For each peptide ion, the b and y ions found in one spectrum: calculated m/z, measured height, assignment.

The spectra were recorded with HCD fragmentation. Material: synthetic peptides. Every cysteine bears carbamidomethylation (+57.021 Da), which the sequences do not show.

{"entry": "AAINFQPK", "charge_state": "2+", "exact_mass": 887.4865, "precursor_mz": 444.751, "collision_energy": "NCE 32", "mass_to_charge": [143.081,147.113,244.166,256.166,370.208,372.224,373.713,517.277,519.293,633.336,746.420,817.457], "intensity": [28,7,93,4,1,8,3,1,30,100,38,7], "assignment": ["b2","y1","y2","b3","b4","y3","y6++","b5","y4","y5","y6","y7"]}

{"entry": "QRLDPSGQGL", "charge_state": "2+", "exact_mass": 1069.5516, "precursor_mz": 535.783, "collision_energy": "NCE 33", "mass_to_charge": [132.102,189.123,285.167,305.669,317.182,349.185,374.203,377.696,398.251,441.725,461.235,470.236,513.278,558.288,610.331,697.363,754.384,882.443,939.464], "intensity": [26,40,7,4,3,7,2,7,5,5,7,13,100,11,9,36,39,45,19], "assignment": ["y1","y2","b2","b5++","y3","b6++","y4","b7++","b3","b8++","y5","b9++","b4","y6","b5","b6","b7","b8","b9"]}

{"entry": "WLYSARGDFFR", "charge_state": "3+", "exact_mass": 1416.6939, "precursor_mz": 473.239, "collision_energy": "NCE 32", "mass_to_charge": [175.119,300.171,322.187,434.725,469.256,478.241,559.773,584.283,616.315,621.303,641.304], "intensity": [16,3,2,4,22,31,100,1,86,3,10], "assignment": ["y1","b2","y2","y7++","y3","y8++","y9++","y4","y10++","b5","y5"]}

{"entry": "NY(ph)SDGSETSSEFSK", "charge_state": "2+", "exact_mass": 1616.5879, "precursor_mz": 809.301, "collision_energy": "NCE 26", "mass_to_charge": [147.113,234.145,358.080,381.213,445.112,510.256,560.139,597.288,684.320,752.280,785.368,914.410,1001.442,1058.464,1173.491,1260.523], "intensity": [11,17,100,11,18,8,21,26,19,7,30,28,9,36,38,86], "assignment": ["y1","y2","b2","y3","b3","y4","b4","y5","y6","y13++","y7","y8","y9","y10","y11","y12"]}

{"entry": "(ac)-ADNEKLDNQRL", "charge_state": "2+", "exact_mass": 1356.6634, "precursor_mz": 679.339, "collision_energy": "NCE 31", "mass_to_charge": [229.082,288.203,343.125,416.262,443.759,472.167,508.280,530.305,565.302,613.792,622.815,645.331,713.346,758.416,828.373,886.510,942.416,1015.553,1129.596,1244.623], "intensity": [13,8,22,11,28,18,10,54,26,14,57,83,13,100,10,47,1,12,4,1], "assignment": ["b2","y2","b3","y3","y7++","b4","y8++","y4","y9++","b10++","y10++","y5","b6","y6","b7","y7","b8","y8","y9","y10"]}

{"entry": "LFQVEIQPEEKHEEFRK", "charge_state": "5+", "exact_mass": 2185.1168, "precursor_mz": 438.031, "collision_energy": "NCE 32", "mass_to_charge": [147.113,261.160,303.214,389.218,423.217,443.558,450.282,487.264,488.287,551.786,579.325,616.307,617.329,664.833,708.367,845.426,973.521,1102.564], "intensity": [55,28,4,56,41,68,20,12,16,20,23,33,15,100,39,40,7,3], "assignment": ["y1","b2","y2","b3","y6++","y10+++","y3","y7++","b4","y8++","y4","y9++","b5","y10++","y5","y6","y7","y8"]}